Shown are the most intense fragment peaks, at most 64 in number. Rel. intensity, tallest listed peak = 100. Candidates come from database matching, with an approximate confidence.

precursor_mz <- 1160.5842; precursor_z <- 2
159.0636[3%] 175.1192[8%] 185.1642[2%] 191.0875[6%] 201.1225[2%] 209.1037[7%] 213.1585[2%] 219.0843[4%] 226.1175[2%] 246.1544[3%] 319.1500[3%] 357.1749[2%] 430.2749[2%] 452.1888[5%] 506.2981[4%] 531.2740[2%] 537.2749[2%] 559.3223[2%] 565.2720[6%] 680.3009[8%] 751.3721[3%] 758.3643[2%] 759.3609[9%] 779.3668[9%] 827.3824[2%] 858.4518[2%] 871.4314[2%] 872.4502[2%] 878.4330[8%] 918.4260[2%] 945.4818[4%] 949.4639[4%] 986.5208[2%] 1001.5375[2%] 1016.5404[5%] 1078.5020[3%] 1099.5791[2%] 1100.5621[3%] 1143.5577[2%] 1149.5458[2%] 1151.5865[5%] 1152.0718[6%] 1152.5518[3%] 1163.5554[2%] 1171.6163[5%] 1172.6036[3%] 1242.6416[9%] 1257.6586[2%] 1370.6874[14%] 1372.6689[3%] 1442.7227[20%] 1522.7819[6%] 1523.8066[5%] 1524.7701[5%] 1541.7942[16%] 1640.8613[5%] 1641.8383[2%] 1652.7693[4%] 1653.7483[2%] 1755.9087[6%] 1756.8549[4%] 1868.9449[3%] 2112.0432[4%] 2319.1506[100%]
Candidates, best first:
1) HAQDIDVVAEAANGAEAVELAAR [99%]
Formula: C97H158N30O36; Calculated mass: 2319.1455 Da; Error: +3.6 ppm; Matched intensity: 46%; Backbone bonds with an ion: 16 of 22; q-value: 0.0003; Protein: Transcriptional regulatory protein LiaR (liaR7, A0ABY3Z0N4); Residues: 34-56; Taxon: Streptomyces rimosus; Precursor neutral mass: 2319.154 Da; Stretches of unproven order: H1-A2, Q3-D4, G14-A15, E16-V18, L20-A21
What each peak is: 175.12 is y1+, 209.10 is b2+, 246.15 is y2+, 319.15 is b3-H2O+, 357.17 is internal QDI, 430.27 is y4+, 452.19 is b4+, 537.27 is a5+, 559.32 is y5+, 565.27 is b5+, 680.30 is b6+, 751.37 is a7+, 779.37 is b7+, 858.45 is y8+, 878.43 is b8+, 949.46 is b9+, 986.52 is y10+, 1078.50 is b10+, 1100.56 is y11+, 1149.55 is b11+, 1151.59 is parent-H2O++, 1152.07 is parent-NH3++, 1171.62 is y12+, 1242.64 is y13+, 1442.72 is y15+, 1523.81 is y16-H2O+, 1524.77 is y16-NH3+, 1541.79 is y16+, 1640.86 is y17+, 1755.91 is y18+, 1868.94 is y19+, 2112.04 is y21+

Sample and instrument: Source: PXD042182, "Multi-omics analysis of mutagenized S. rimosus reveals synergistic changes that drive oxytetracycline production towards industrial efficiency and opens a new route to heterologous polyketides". The specimen is from Streptomyces rimosus subsp. rimosus. Sample conditions: material: cells. Proteins were cut into peptides with trypsin. Tandem mass spectra were obtained on Q Exactive HF. The software merged each recognised isotope cluster into one peak at charge 1.